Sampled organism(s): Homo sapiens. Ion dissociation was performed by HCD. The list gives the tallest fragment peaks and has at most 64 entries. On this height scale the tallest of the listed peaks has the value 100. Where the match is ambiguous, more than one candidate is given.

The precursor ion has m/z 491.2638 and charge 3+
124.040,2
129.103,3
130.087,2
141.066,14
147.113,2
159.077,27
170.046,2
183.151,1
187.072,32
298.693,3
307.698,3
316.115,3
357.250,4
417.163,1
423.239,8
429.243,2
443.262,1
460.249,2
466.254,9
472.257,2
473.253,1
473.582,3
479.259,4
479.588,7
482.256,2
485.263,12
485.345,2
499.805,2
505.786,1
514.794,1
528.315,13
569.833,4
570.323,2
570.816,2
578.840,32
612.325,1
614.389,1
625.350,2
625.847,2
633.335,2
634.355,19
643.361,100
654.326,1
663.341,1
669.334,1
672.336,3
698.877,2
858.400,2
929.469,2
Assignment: GEETGLRDEKPIK
Confidence: 99%
PTMs: none; Chemical formula: C62H106N18O23; Precursor error: +1.2 ppm; Share of listed intensity explained: 79%; Cleavages seen: 10 of 12; Species: Homo sapiens; Observed mass: 1470.770 Da
Peak assignments:
mz,ion
129.103,y1-H2O
130.087,y1-NH3
147.113,y1
159.077,a2
187.072,b2
298.693,y5-H2O^2
307.698,y5^2
316.115,b3
357.250,y3
417.163,b4
429.243,y11^3
443.262,y7^2
472.257,y12^3
485.263,precursor-H2O^3
485.345,y4
499.805,y8^2
528.315,y9^2
569.833,y10-H2O^2
570.323,y10-NH3^2
578.840,y10^2
614.389,y5
634.355,y11-H2O^2
643.361,y11^2
663.341,b12^2
698.877,y12-H2O^2
858.400,b8